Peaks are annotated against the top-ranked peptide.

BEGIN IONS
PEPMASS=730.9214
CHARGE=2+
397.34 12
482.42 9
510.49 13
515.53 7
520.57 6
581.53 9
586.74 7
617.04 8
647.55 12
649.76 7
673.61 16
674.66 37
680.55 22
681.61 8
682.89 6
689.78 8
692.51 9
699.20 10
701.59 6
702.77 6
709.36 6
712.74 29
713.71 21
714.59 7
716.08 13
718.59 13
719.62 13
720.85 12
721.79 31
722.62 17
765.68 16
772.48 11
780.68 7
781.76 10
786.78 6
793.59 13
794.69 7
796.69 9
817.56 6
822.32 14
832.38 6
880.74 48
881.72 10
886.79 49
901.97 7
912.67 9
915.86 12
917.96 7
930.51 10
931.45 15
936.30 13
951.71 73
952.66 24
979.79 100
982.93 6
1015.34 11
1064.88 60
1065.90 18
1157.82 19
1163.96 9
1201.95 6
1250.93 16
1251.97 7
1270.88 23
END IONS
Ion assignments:
b4+ 397.34
b5+ 510.49
b6+ 581.53
y12++ 674.66
y5+ 680.55
y5+ iso1 681.61
prec-H2O++ 721.79
b8+ 781.76
y6+ 793.59
y6+ iso1 794.69
y7+ 880.74
y7+ iso1 881.72
y8+ 951.71
y8+ iso1 952.66
y9+ 1064.88
y9+ iso1 1065.90
y10+ 1163.96
b11+ 1201.95
y11+ 1250.93
y11+ iso1 1251.97
Possible identities:
1. LPSVIASLYQELK | 0.99
Modifications: none
Formula: C68H113N15O20
Precursor error: -0.3 ppm
Share of listed intensity explained: 42%
Bonds covered: 9 of 12
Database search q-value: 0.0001
Precursor neutral mass: 1459.828 Da
Order not fixed by the main ion series: Y9-E11, L12-K13

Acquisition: Taxon: Selaginella moellendorffii. Experimental condition: run type: fraction series; material: green tissue; extract: native protein extract, size exclusion chromatography; fraction: SEC fraction 20. enzyme=trypsin. Measurements were performed with Orbitrap Fusion Lumos as the instrument. Fragment tolerance: 0.5 m/z.